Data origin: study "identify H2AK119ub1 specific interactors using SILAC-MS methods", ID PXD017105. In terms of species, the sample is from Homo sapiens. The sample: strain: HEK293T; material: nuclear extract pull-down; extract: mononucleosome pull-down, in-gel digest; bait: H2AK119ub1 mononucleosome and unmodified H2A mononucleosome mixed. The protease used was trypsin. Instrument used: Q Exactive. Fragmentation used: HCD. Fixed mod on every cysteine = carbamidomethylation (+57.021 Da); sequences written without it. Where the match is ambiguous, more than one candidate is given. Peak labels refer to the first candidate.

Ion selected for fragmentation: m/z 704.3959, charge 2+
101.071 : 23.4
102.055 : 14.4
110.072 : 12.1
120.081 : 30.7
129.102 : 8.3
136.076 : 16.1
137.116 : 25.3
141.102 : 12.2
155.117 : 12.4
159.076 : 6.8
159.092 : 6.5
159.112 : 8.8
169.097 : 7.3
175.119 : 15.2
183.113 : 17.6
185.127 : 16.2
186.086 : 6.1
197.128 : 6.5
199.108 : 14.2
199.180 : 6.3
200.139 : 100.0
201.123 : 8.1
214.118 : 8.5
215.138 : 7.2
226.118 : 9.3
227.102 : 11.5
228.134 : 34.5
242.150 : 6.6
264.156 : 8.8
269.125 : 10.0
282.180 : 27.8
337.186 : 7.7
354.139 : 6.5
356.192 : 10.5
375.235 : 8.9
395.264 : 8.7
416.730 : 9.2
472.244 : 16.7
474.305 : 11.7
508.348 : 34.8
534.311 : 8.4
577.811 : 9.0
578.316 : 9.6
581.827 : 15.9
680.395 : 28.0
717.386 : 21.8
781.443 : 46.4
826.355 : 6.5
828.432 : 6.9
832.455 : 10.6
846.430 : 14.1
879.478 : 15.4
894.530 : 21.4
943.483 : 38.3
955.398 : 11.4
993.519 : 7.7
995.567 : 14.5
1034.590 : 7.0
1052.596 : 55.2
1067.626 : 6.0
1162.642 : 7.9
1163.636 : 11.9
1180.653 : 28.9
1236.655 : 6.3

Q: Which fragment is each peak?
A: y1 +R(+10.01) 185.127 | y2 +P 282.180 | y3 +L 395.264 | y4 +I 508.348 | y6 +GD 680.395 | y7 +T 781.443 | y8 +I 894.530 | y9 +T 995.567 | y10 +G 1052.596 | y11 +Q 1180.653 | b2 +NI 228.134 | b3 +Q 356.192 | y10-H2O 1034.590 | y11-H2O 1162.642 | y11-NH3 1163.636 | y11-H2O²⁺ 581.827 | a2 200.139 | int(GT) 159.076 | int(QG) 186.086 | int(TI-H2O) 197.128 | int(TI) 215.138 | int(IQ) 242.150 | immonium Q 101.071

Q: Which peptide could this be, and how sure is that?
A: NIQGTITGDILPR(+10.01) (0.99)

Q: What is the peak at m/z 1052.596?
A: The peak at m/z 1052.596 is y10: the last 10 residues (GTITGDILPR), charge 1+.

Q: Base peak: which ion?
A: The annotation at m/z 200.139 is a2, which stands for the first 2 residues (NI), charge 1+, minus CO.